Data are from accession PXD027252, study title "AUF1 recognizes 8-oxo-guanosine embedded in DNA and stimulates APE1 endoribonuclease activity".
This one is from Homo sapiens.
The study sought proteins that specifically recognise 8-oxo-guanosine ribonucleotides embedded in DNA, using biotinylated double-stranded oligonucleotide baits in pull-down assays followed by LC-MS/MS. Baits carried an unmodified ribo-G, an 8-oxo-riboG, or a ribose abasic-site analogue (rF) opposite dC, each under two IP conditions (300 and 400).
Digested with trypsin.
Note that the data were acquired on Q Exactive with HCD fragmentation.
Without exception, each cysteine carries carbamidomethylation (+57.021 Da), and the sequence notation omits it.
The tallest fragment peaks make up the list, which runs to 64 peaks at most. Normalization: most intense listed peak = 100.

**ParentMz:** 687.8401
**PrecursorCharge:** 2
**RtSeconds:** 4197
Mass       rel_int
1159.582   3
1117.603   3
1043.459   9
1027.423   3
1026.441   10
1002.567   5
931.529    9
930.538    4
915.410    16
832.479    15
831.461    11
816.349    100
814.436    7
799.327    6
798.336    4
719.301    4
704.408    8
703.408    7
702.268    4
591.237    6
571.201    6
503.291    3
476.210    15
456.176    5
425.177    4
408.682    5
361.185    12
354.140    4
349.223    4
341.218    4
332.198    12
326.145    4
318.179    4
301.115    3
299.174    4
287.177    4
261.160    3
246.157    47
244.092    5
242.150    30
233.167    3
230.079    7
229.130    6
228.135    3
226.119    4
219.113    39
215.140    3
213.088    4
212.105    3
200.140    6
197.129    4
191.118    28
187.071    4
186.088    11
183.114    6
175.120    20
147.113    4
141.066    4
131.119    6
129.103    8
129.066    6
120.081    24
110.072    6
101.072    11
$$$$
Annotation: {"y7": 816.349, "y2": 246.157, "b2": 219.113, "internal-IQ": 242.150, "a2": 191.118, "F immonium": 120.081, "y1": 175.120, "y8": 915.410, "y4": 476.210, "y3": 361.185, "b3": 332.198, "Q immonium": 101.072, "y9-17": 1026.441, "y7-17": 799.327, "internal-QV-28": 200.140, "y2-17": 229.130, "y5": 591.237, "internal-PQDDD": 571.201, "internal-QD": 244.092, "y7^2": 408.682, "internal-PQDD": 456.176, "y7-18": 798.336, "internal-DA": 187.071, "internal-IQV": 341.218, "y6-17": 702.268, "internal-PQ": 226.119, "y6": 719.301, "internal-VP": 197.129, "internal-FI-28": 233.167, "internal-QV": 228.135, "internal-FI": 261.160}
Assignment: AFIQVPQDDDAR
Chance of being right: 99%
Chemical formula: C59H91N17O21 | Precursor error: +5.9 ppm | Intensity explained: 70% | Bond coverage: 10 of 11 | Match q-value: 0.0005 | Protein match: Staphylococcal nuclease domain-containing protein 1 (SND1, Q7KZF4) | Position in protein: 799-810 | Species: Homo sapiens | Measured neutral mass: 1373.666 Da | Peptide ends: one end was not made by the enzyme